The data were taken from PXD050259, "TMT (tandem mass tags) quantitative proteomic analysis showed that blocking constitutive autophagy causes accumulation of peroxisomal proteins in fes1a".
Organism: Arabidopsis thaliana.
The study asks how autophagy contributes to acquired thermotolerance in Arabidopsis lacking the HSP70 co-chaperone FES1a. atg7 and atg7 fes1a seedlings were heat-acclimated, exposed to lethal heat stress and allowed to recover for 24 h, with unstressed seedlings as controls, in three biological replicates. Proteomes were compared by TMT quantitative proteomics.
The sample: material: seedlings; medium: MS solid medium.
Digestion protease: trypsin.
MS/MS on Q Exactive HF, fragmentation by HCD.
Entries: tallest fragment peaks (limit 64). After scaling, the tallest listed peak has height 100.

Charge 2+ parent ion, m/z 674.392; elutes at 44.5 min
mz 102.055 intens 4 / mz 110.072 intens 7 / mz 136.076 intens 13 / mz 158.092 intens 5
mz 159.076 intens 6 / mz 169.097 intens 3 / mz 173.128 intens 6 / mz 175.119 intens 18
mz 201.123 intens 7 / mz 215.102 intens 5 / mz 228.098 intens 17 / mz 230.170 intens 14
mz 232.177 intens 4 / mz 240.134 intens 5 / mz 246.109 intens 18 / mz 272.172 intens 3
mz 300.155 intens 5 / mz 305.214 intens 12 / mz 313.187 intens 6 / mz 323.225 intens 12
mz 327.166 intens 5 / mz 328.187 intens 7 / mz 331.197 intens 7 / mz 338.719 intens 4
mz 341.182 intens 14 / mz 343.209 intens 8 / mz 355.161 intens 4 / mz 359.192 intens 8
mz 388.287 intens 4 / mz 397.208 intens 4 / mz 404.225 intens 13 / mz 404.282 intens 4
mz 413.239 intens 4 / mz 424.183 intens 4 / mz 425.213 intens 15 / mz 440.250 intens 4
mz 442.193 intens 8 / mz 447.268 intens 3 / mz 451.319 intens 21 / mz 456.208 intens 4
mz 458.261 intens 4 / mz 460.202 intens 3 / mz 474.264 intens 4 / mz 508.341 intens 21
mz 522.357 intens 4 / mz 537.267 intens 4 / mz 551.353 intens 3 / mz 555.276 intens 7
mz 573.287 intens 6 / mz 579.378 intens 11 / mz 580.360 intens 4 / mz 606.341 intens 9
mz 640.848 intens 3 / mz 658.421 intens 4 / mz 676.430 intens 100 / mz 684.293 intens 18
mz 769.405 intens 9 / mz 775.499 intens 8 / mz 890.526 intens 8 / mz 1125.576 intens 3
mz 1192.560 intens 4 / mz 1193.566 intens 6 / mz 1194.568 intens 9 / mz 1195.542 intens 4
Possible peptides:
1. TGSIVDVPAGK[+304.2071] (secure)
PTMs: a TMTpro tag on K11; Calculated monoisotopic mass: 1346.7730 Da; Explained intensity: 55%; Backbone bonds with an ion: 9 of 10; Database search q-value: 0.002; Precursor neutral mass: 1346.769 Da
Peak identities: 159.076 [b2], 169.097 [internal PA], 173.128 [internal SI-CO], 201.123 [internal SI], 215.102 [internal VD], 228.098 [b3-H2O], 246.109 [b3], 305.214 [tag ion], 328.187 [internal IVD], 331.197 [a4], 341.182 [b4-H2O], 359.192 [b4], 440.250 [b5-H2O], 451.319 [y1], 458.261 [b5], 508.341 [y2], 555.276 [b6-H2O], 573.287 [b6], 579.378 [y3], 658.421 [y4-H2O], 676.430 [y4], 769.405 [b8], 775.499 [y5], 890.526 [y6]